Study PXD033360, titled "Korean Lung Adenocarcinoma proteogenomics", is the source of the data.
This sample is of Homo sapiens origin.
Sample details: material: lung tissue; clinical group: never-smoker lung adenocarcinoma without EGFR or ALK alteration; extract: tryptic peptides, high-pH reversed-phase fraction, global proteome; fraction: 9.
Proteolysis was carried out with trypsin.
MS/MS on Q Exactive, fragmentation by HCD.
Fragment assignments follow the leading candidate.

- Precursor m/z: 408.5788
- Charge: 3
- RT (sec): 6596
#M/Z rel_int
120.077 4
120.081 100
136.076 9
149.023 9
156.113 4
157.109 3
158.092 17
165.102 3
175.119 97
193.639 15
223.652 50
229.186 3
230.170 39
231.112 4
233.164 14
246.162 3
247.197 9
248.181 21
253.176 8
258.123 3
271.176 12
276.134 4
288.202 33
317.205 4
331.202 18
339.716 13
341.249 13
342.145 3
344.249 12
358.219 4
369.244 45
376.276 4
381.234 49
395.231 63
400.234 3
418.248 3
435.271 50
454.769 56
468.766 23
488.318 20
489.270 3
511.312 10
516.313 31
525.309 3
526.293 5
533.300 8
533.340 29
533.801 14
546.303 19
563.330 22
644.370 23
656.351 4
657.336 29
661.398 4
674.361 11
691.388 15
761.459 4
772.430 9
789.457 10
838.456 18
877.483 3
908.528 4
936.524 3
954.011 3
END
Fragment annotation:
ion	m/z
y1+ +R	175.119
y2+ +I	288.202
y3+ +F	435.271
y4+ +Q	563.330
y5+ +Q	691.388
y6+ +F	838.456
b1++ +(+229.16)-R	193.639
b2+ +F	533.340
b3+ +Q	661.398
b3++	331.202
b4+ +Q	789.457
b4++	395.231
b5+ +F	936.524
b5++	468.766
b6++ +I	525.309
y1-H2O+	157.109
y1-NH3+	158.092
y2-NH3+	271.176
y3-NH3+	418.248
y4-NH3+	546.303
y5-NH3+	674.361
b2-NH3+	516.313
b3-NH3+	644.370
b4-NH3+	772.430
a4+	761.459
a5+	908.528
int. FQ	276.134
F immonium	120.081
tag ion	230.170
Likeliest peptide: (+229.16)-RFQQFIR (99%)
Molecular formula: C54[13C]4H91N16[15N]O12
Intensity explained: 60%
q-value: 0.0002
Neutral mass: 1222.715 Da
Order not fixed by the main ion series: none